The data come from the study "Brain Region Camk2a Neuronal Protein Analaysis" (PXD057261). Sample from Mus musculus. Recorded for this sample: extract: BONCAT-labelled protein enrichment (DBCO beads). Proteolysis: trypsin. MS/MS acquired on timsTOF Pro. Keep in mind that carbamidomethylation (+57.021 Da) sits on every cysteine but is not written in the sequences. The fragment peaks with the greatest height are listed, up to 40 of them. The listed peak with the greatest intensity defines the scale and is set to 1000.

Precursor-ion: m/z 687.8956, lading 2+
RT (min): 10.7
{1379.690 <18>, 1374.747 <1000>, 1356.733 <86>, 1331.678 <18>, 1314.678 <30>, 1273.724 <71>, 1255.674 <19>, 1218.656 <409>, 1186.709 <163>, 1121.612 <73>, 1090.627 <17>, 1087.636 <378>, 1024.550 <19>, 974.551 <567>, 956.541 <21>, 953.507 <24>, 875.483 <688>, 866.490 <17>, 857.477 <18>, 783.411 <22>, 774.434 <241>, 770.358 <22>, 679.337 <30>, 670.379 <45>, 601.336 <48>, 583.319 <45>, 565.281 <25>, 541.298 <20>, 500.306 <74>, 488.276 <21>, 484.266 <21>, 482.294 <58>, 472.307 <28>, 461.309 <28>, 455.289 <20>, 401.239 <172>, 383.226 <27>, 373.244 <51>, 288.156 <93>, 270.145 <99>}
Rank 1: TSVIVTSPESVKK
Match confidence: 99%
Formula: C60H107N15O21; Monoisotopic mass: 1373.7766 Da; Intensity explained: 58%; Cleavages seen: 7 of 12; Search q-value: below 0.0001; Source protein: Cholesterol 24-hydroxylase (Cyp46a1, Q9WVK8); Protein positions: 83-95
Assigned peaks: {"y8": 875.483, "y9": 974.551, "y10": 1087.636, "y7": 774.434, "b4": 401.239, "y11": 1186.709, "b3-H2O": 270.145, "b3": 288.156, "b5": 500.306, "y12": 1273.724, "b5-H2O": 482.294, "a4": 373.244, "b7-H2O": 670.379, "y4": 461.309, "b4-H2O": 383.226, "y9-H2O": 956.541, "internal PESVK": 541.298, "y8-H2O": 857.477}
Another precursor seems to contribute: GTPPAGLATEAHVR/2 at m/z 688.87, with y7 783.411, y10 1024.550, y11 1121.612, y12 1218.656